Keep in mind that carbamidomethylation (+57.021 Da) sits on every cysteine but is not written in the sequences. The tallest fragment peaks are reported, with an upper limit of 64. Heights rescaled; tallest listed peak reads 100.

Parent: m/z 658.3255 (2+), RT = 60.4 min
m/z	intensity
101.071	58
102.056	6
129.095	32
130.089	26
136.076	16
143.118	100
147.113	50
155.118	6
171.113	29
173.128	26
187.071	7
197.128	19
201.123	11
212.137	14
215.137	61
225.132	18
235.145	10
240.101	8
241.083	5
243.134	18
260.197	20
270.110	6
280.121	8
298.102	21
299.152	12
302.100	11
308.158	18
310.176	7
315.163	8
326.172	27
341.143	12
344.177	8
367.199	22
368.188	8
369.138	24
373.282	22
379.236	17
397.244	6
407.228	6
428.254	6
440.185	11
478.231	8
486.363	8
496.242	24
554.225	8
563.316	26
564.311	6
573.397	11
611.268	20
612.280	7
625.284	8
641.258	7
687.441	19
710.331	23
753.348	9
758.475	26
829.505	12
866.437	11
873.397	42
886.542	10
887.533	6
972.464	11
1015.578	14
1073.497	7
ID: ELTVYVDEGYK
Reliability: 99%
Modifications: none; Monoisotopic mass: 1314.6343 Da; Precursor error: +1.6 ppm; Bonds covered: 9 of 10; Source protein: Maltooligosaccharide ABC transporter solute-binding lipoprotein (malX, P59213); Position in protein: 43-53; Species: Streptococcus pneumoniae; Order taken from the database: E1-L2
Fragment assignments: 102.056: a1, 130.089: y1-NH3, 136.076: imm(Y), 147.113: y1, 215.137: a2, 243.134: b2, 302.100: internal-DEG, 310.176: y2, 326.172: b3-H2O, 344.177: b3, 367.199: y3, 478.231: y4-H2O, 496.242: y4, 611.268: y5, 710.331: y6, 873.397: y7, 972.464: y8, 1073.497: y9
Further peaks fit a co-eluting peptide: GIQEGAANSILIK (2+), giving 171.113: b2, 260.197: y2, 373.282: y3, 486.363: y4, 573.397: y5, 687.441: y6, 758.475: y7, 1015.578: y10

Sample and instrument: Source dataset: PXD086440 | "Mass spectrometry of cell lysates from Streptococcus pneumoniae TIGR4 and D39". Species in the dataset: Streptococcus pneumoniae TIGR4 and Streptococcus pneumoniae D39. Recorded for this sample: strain: TIGR4; genotype: wild type; material: cell lysate; extract: size-exclusion fractions 4-5, >10 kDa, SDS-PAGE band. The digestion used trypsin. The mass spectrometer used for acquisition was Q Exactive HF.